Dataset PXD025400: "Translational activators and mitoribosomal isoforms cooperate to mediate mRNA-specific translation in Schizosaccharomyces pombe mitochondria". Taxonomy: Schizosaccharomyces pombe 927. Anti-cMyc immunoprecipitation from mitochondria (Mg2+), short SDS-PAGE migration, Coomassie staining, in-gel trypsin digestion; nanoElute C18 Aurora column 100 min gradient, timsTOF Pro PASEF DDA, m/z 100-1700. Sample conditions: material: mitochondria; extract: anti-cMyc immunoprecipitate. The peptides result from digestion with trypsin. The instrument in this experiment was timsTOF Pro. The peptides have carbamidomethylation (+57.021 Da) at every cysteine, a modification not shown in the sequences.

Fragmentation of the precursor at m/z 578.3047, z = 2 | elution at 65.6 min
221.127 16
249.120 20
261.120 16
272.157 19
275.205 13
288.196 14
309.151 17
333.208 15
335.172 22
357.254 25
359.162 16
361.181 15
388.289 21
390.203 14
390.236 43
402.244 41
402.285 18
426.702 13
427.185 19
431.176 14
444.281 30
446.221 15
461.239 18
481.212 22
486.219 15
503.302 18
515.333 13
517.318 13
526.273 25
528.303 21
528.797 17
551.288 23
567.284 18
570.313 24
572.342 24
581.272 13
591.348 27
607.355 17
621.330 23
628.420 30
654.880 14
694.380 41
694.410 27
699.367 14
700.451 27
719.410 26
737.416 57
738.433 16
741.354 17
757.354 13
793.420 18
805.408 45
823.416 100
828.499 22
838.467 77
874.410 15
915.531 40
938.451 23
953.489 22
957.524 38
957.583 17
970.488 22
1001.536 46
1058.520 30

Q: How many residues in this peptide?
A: The peptide is 11 residues long.

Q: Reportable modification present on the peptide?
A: No, nothing to report.

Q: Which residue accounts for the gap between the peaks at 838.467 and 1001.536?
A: The match is tyrosine (Y): gap 163.069, residue mass 163.063.

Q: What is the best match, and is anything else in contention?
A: GPYTFSIGSVK
How sure: 0.99

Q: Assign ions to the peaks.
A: y3 at 333.208, y4 at 390.236, y7 at 737.416, y8 at 838.467, y9 at 1001.536, y6-H2O at 572.342, y7-H2O at 719.410
Probably co-isolated: VSFESYSPLK, 2+, precursor 578.80. Ions: y4 at 444.281, y6 at 694.380, y7 at 823.416, y8 at 970.488